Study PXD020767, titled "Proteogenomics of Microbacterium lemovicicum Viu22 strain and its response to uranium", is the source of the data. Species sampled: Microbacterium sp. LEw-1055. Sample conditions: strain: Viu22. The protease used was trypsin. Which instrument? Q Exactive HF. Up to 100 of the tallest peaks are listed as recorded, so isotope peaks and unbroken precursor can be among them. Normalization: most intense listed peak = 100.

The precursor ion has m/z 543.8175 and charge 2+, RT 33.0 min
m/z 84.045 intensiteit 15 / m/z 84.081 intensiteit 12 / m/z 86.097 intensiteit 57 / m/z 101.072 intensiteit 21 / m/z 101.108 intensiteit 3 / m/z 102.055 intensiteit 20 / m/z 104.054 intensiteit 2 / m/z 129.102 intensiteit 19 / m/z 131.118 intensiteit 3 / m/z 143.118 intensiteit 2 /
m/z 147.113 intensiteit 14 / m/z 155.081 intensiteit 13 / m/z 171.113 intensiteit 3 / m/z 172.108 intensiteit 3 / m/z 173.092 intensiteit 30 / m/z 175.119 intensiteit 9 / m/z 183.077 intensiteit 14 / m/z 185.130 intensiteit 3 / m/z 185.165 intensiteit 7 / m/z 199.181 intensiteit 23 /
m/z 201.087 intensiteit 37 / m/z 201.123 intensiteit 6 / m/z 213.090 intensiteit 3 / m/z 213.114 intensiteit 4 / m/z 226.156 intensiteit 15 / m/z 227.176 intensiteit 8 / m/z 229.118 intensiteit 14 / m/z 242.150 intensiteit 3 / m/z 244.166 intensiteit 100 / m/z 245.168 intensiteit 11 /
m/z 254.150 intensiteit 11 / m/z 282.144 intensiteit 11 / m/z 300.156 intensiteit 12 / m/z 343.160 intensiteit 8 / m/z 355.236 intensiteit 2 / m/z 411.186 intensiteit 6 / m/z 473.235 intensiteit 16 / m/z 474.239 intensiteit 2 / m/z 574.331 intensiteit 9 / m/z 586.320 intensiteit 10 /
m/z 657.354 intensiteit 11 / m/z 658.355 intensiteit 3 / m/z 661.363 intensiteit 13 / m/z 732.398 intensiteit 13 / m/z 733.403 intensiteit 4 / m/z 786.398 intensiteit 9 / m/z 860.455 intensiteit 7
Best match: LLQASGATVAR, 0.99
Molecular formula: C46H83N15O15
Theoretical neutral mass: 1085.6193 Da
Share of listed intensity explained: 29%
Backbone bonds with an ion: 5 of 10
Observed mass: 1085.620 Da
Order not shown by the fragments: G6-A10
Interpreted peaks: 84.045 = imm Q-NH3 | 86.097 = imm L/I | 101.072 = imm Q | 175.119 = y1 | 199.181 = a2 | 227.176 = b2 | 355.236 = b3 | 574.331 = y6 | 661.363 = y7 | 732.398 = y8 | 733.403 = y8 iso1 | 860.455 = y9
Probable second peptide in the scan: EAVEALGGDPK [z=2] - 147.113 = y1 | 201.087 = b2 | 244.166 = y2 | 300.156 = b3 | 473.235 = y5 | 586.320 = y6 | 657.354 = y7 | 786.398 = y8